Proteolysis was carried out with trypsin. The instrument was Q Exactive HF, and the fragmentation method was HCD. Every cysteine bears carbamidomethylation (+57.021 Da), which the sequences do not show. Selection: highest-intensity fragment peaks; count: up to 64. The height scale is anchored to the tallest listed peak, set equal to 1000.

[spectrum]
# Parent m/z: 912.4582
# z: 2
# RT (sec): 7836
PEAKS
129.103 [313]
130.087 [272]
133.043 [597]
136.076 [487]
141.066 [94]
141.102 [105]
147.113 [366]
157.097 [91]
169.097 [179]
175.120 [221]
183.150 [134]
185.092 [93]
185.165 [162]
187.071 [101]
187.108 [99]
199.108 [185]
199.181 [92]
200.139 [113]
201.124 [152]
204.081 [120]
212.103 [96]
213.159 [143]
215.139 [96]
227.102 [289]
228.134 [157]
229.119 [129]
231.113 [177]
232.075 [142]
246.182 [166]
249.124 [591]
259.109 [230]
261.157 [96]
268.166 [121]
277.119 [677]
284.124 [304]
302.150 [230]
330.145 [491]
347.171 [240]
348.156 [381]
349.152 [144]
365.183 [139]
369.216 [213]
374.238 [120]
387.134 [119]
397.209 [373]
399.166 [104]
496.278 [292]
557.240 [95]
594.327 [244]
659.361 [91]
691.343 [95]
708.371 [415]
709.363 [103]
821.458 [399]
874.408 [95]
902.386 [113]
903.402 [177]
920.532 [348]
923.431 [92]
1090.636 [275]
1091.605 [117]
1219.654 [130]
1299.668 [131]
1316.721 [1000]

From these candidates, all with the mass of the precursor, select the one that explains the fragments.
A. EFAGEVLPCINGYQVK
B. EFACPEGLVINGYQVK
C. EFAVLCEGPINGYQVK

B fits best. The number of matched b and y ions is 8 for A, 11 for B and 8 for C.

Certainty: 0.99
Peak annotations:
| m/z | ion |
|---|---|
| 129.103 | y1-H2O |
| 130.087 | y1-NH3 |
| 133.043 | imm(C(cam)) |
| 136.076 | imm(Y) |
| 147.113 | y1 |
| 185.165 | LV-CO internal |
| 187.071 | EG internal |
| 199.108 | PE-CO internal |
| 200.139 | IN-CO internal |
| 204.081 | AC-CO internal |
| 213.159 | LV internal |
| 227.102 | PE internal |
| 228.134 | IN internal |
| 232.075 | AC internal |
| 246.182 | y2 |
| 249.124 | a2 |
| 259.109 | b2-H2O |
| 277.119 | b2 |
| 284.124 | PEG internal |
| 330.145 | b3-H2O |
| 348.156 | b3 |
| 349.152 | GYQ internal |
| 374.238 | y3 |
| 387.134 | CPE internal |
| 397.209 | PEGL internal |
| 496.278 | PEGLV internal |
| 594.327 | y5 |
| 691.343 | y6-NH3 |
| 708.371 | y6 |
| 821.458 | y7 |
| 920.532 | y8 |
| 1090.636 | y10 |
| 1316.721 | y12 |